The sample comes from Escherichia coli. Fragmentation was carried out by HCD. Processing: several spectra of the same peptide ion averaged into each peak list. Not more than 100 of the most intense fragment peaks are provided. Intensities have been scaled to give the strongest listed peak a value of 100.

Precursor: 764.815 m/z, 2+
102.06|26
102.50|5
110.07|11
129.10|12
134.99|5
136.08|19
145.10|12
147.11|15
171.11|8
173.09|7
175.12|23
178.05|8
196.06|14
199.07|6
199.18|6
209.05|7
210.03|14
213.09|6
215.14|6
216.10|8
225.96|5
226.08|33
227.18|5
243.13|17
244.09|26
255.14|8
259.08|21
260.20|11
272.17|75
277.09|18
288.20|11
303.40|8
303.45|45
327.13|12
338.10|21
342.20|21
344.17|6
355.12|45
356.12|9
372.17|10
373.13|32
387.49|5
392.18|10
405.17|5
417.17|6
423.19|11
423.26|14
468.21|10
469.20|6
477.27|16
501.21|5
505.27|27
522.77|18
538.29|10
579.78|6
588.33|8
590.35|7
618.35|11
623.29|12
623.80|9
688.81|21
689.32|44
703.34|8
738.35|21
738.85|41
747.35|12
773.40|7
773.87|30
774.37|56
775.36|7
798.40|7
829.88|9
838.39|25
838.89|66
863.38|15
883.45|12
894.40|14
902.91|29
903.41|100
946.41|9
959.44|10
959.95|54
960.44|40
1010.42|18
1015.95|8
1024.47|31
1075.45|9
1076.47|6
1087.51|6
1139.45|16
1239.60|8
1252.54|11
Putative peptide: EM[+15.9949]IEM[+15.9949]C[+57.0215]DNWLR
Certainty: very likely, 90%
Close rivals: none
PTMs: oxidation on M2, oxidation on M5 and carbamidomethylation on C6; Elemental formula: C62H97N17O22S3; Explained intensity: 14%; Protein: L-amino acid N-acetyltransferase AaaT (aaaT, P46854); Residues: 102-112; Order not shown by the fragments: E1-M2, N8-W9
Assigned peaks:
* 175.12 = y1 +R
* 288.20 = y2 +L
* 588.33 = y4 +NW
* 703.34 = y5 +D
* 863.38 = y6 +C[+57.0215]
* 1010.42 = y7 +M[+15.9949]
* 1139.45 = y8 +E
* 1252.54 = y9 +I
* 277.09 = b2 +EM[+15.9949]
* 423.19 = y6-H2O^2
* 946.41 = y7-CH4SO
* 1075.45 = y8-CH4SO
* 213.09 = b2-CH4SO
* 259.08 = b2-H2O
* 102.06 = a1
* 1076.47 = y8-CH4SO 13C